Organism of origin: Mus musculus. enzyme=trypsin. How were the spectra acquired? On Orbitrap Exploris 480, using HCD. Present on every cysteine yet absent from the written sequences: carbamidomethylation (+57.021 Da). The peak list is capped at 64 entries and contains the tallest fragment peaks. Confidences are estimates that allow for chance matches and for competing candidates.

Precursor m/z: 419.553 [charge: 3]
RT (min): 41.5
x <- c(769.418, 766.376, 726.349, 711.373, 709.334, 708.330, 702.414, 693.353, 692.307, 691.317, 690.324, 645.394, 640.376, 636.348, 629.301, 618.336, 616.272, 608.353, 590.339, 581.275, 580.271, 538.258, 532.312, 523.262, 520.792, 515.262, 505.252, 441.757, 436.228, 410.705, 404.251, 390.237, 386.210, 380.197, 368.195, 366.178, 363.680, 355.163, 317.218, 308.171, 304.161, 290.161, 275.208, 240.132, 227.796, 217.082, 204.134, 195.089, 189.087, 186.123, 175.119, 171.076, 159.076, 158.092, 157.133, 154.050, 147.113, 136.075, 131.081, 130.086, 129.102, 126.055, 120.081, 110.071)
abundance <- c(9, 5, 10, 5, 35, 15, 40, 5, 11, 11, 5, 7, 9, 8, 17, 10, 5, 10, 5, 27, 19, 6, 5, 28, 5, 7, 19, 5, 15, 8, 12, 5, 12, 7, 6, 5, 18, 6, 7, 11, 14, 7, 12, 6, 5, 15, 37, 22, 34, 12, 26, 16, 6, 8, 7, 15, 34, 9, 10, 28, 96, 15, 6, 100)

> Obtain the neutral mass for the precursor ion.
Subtract 1.00728 from the m/z and multiply the result by 3: 1255.637 Da.

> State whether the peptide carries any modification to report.
Negative.

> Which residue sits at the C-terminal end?
K, that is, lysine.

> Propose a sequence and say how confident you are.
SESAIEHIDKK [very high]

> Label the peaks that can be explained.
110.071 imm. H; 129.102 y1-H2O; 147.113 y1; 189.087 a2; 130.086 y1-NH3; 217.082 b2; 275.208 y2; 769.418 y6; 640.376 y5; 441.757 y7++; 366.178 internal HID; 520.792 y9++; 390.237 y3
Likely also present: HGLQSLGK/2 at m/z 420.24, with 195.089 b2; 204.134 y2; 308.171 b3; 317.218 y3; 404.251 y4; 436.228 b4; 523.262 b5; 532.312 y5; 636.348 b6; 645.394 y6; 702.414 y7